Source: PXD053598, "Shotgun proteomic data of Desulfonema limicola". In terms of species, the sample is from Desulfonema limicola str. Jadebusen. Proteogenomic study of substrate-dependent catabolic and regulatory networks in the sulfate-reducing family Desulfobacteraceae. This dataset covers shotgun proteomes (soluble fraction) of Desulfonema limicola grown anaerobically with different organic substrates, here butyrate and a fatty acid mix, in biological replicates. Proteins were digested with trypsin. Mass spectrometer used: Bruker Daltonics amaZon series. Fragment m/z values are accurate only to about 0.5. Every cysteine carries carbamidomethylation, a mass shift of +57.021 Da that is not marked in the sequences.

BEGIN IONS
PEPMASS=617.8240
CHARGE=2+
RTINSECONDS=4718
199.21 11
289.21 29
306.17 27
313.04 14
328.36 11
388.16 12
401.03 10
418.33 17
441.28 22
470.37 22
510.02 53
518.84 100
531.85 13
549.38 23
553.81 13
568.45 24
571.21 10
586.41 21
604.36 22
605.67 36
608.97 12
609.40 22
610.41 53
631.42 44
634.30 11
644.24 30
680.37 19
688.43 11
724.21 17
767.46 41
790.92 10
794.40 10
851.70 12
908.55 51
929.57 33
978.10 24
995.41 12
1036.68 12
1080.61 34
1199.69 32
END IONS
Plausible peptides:
1. VVQGGYPLDMR - 99%
Calculated mass: 1233.6176 Da
Error: +12.8 ppm
Backbone bonds with an ion: 6 of 10
Protein's organism: Desulfonema limicola
Order not shown by the fragments: P7-D9, M10-R11
Annotated peaks: b2 at 199.21 | y2-17 at 289.21 | y2 at 306.17 | b5 at 441.28 | y9(2+) at 518.84 | y10(2+) at 568.45 | b6-18 at 586.41 | b6 at 604.36 | precursor-18(2+) at 608.97 | y5 at 631.42 | y6 at 794.40 | y8 at 908.55 | b9 at 929.57 | y9 at 1036.68